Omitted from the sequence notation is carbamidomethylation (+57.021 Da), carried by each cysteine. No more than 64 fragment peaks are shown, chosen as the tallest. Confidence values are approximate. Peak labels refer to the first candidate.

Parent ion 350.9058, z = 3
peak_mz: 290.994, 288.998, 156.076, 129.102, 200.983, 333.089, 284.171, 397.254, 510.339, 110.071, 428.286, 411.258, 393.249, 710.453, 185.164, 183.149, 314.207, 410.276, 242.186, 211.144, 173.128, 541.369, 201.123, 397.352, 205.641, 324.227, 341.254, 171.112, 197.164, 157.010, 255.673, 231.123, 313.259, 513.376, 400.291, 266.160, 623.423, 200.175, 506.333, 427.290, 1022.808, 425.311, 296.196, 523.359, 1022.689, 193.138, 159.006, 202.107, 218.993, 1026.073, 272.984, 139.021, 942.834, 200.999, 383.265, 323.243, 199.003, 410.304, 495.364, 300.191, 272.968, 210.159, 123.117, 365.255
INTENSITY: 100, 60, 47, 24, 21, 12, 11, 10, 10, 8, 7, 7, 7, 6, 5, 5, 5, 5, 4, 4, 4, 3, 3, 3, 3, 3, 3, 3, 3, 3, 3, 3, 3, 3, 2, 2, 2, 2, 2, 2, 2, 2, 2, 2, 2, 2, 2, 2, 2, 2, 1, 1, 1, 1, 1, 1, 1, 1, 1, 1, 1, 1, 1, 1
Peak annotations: 110.071 (Imm-H), 156.076 (y1), 200.175 (a2), 205.641 (b4-18^2+), 210.159 (b2-18), 211.144 (b2-17), 255.673 (y4^2+), 266.160 (y2-18), 284.171 (y2), 296.196 (internal LSI-18), 300.191 (internal VLS), 313.259 (a3), 314.207 (internal LSI), 323.243 (b3-18), 324.227 (b3-17), 341.254 (b3), 397.254 (y3), 400.291 (a4), 410.276 (b4-18), 411.258 (b4-17), 427.290 (internal LSIL), 428.286 (b4), 510.339 (y4), 513.376 (a5), 523.359 (b5-18), 541.369 (b5), 623.423 (y5), 710.453 (y6)
Assignment: KVLSILLKH
Match probability: 99%
PTMs: none
Mass error: -0.5 ppm
Explained intensity: 35%
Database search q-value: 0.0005
Protein's organism: Homo sapiens
Residues the ladder does not order: K1-L3

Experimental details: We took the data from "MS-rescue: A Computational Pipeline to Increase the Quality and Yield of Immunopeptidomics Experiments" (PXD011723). Organism: Homo sapiens. Detergent lysis, W6/32 anti-HLA class I immunoprecipitation, acid elution, reversed-phase prefractionation pooled into two fractions (odd/even), nano-UPLC-MS/MS on Orbitrap Fusion Lumos, unspecific cleavage, label-free. No enzymatic digestion preceded the measurement of these peptides. The experiment used Orbitrap Fusion Lumos as its mass spectrometer.